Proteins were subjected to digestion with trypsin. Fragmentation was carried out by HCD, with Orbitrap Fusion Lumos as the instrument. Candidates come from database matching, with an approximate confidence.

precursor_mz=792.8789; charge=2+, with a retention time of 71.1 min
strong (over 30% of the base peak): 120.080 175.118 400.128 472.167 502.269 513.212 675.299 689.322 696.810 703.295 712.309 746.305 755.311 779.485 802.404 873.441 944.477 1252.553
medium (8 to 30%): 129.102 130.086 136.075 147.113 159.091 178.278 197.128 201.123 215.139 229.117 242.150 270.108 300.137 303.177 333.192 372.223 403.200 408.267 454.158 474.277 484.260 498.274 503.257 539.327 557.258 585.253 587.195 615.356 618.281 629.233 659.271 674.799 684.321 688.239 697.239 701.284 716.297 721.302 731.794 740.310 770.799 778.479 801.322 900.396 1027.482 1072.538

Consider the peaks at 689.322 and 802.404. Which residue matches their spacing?
Gap of 113.082 observed, consistent with residue mass 113.084 for leucine or isoleucine (L/I).

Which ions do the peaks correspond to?
175.12	y1
303.18	y2
503.26	y4
618.28	y5
689.32	y6
802.40	y7
873.44	y8
944.48	y9
1072.54	y10
400.13	b4
513.21	b5
712.31	b7

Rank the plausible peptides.
[Gln->pyro-Glu]-QCANLQAAIADAEQR (99%)

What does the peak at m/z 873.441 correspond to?
What appears at m/z 873.441 is y8, namely the last 8 residues (AIADAEQR), charge 1+.

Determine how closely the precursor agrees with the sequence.
The theoretical m/z is 792.8754, which gives an error of +4.4 ppm.

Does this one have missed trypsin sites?
There are none.